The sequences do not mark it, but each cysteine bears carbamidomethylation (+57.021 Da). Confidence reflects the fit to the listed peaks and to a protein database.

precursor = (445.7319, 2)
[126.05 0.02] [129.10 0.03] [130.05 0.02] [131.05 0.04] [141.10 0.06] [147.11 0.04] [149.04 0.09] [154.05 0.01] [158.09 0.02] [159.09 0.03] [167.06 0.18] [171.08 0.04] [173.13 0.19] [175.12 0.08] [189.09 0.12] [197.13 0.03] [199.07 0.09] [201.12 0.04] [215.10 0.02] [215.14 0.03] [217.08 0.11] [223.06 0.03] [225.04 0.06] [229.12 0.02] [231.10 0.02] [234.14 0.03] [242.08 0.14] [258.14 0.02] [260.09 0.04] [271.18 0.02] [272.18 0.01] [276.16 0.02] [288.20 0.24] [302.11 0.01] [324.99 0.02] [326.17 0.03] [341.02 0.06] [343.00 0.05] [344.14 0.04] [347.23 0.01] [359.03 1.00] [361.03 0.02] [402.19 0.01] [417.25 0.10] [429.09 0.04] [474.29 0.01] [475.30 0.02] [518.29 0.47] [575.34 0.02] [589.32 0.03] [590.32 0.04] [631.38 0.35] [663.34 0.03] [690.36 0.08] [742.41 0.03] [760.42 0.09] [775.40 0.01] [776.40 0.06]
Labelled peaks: {"131.05": "b1", "158.09": "y1-NH3", "175.12": "y1", "242.08": "b2-H2O", "260.09": "b2", "271.18": "y2-NH3", "288.20": "y2", "417.25": "y3", "518.29": "y4", "631.38": "y5", "742.41": "y6-H2O", "760.42": "y6"}
Suggested sequence: (carb)-SEITELR
P(correct): 90%
Mods: carbamylation on the N-terminus | Chemical formula: C36H63N11O15 | Calculated mass: 889.4505 Da | Backbone bonds with an ion: 6 of 6 | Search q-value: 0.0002

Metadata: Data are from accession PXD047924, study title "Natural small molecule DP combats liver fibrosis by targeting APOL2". This one is from Homo sapiens. Conditions of this sample: strain: LX-2; material: hepatic stellate cells (live-cell labeling); comparison: 10 µM DP-PT probe versus no-probe control. The protein sample was treated with trypsin for digestion. The instrument was Q Exactive, and the fragmentation method was HCD.